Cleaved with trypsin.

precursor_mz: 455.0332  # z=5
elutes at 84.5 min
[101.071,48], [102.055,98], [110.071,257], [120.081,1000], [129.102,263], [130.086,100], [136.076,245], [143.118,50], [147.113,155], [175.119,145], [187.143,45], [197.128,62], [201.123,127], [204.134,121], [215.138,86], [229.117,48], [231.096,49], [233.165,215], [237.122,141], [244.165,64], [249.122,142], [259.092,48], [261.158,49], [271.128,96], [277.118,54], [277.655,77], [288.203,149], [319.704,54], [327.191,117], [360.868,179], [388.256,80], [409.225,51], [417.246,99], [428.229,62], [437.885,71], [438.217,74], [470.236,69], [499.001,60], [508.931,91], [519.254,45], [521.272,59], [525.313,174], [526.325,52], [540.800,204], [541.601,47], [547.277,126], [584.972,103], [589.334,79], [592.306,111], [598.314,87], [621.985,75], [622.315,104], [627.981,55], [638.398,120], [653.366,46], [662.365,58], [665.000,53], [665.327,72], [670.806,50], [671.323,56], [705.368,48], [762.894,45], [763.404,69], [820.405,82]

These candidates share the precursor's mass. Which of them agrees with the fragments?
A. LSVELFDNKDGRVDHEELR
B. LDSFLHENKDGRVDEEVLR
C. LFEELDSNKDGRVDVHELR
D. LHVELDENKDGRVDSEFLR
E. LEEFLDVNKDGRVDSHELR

Option C. Matched b and y ions stand at 4 for A, 3 for B, 18 for C, 2 for D and 10 for E.

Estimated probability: 99%
Marked peaks:
F immonium	120.081
H immonium	110.071
a2	233.165
y9^2+	540.800
y9^3+	360.868
y2	288.203
y1	175.119
int FE-CO	249.122
int LD-CO	201.123
y14^3+	547.277
y5^2+	327.191
y15^3+	584.972
y3	417.246
E immonium	102.055
y13^3+	508.931
y10^2+	598.314
y14^2+	820.405
y4^2+	277.655
y11^2+	662.365
y16^3+	627.981
int FE	277.118
b2	261.158
int EE-CO	231.096
int LD	229.117
int EE	259.092
y5	653.366
b4	519.254
y13^2+	762.894